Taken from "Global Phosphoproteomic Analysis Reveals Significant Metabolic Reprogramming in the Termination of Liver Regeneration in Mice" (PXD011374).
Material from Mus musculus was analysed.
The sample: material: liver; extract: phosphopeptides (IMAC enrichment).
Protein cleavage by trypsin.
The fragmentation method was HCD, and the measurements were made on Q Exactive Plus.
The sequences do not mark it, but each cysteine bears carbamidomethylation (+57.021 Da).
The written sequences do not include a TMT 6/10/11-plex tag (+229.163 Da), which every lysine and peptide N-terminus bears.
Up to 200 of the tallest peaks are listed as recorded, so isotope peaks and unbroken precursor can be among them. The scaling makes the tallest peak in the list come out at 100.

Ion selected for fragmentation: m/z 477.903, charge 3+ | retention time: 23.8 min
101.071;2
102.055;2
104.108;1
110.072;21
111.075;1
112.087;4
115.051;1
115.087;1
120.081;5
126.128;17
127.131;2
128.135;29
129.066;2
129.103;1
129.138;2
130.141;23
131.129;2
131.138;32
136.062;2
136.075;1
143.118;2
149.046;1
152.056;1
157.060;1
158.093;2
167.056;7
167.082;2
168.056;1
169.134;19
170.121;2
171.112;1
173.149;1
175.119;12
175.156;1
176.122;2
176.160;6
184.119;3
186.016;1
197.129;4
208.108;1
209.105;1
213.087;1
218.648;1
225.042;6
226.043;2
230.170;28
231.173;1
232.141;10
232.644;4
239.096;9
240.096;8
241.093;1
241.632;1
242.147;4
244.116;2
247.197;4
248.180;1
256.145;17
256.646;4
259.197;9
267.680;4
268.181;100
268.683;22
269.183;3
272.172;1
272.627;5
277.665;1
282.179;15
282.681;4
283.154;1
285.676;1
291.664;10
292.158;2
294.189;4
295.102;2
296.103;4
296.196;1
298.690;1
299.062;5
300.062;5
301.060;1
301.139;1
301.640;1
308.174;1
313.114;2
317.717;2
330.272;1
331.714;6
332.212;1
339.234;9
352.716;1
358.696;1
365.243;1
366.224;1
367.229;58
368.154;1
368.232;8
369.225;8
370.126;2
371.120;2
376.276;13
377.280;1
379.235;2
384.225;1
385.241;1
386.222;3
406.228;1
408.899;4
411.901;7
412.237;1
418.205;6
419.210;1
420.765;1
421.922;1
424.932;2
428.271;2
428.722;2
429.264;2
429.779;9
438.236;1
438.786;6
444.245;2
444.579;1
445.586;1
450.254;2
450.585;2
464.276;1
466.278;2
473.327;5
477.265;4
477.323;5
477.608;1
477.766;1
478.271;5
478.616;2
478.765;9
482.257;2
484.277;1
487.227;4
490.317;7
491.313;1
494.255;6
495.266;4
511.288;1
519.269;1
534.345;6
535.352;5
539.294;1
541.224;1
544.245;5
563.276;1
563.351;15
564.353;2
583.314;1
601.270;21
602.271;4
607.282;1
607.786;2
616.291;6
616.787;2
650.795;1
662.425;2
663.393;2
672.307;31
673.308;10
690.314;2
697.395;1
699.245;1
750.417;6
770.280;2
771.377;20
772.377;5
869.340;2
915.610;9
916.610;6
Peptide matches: {"HPVVAGGS[+79.9663]GEGR": "secure, 99%"}
Modified residues: phosphorylation on S8 | Formula: C54[13C]4H96N18[15N]O21P | Matched intensity: 46% | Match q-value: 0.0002 | Source protein: La-related protein 1 (Larp1, Q6ZQ58) | Location: 1016-1027 | Organism: Mus musculus | Neutral mass: 1430.687 Da
Peak labels:
175.119  y1
232.141  y2
418.205  y4
699.245  y7
770.280  y8
367.229  b1
184.119  b1^2
563.351  b3
282.179  b3^2
662.425  b4
331.714  b4^2
158.093  y1-NH3
487.227  y5-H3PO4
244.116  y5-H3PO4^2
544.245  y6-H3PO4
272.627  y6-H3PO4^2
601.270  y7-H3PO4
301.139  y7-H3PO4^2
672.307  y8-H3PO4
771.377  y9-H3PO4
339.234  a1
296.196  internal PVV
102.055  imm(E)
110.072  imm(H)
112.087  imm(R-NH3)
230.170  cleaved tag
126.128  reporter
127.131  reporter
128.135  reporter
129.138  reporter
130.141  reporter
131.138  reporter
111.075  imm(H) M+1
176.122  y1 M+1
231.173  cleaved tag M+1
282.681  b3^2 M+1
301.640  y7-H3PO4^2 M+1
332.212  b4^2 M+1
368.232  b1 M+1
419.210  y4 M+1
564.353  b3 M+1
602.271  y7-H3PO4 M+1
673.308  y8-H3PO4 M+1
772.377  y9-H3PO4 M+1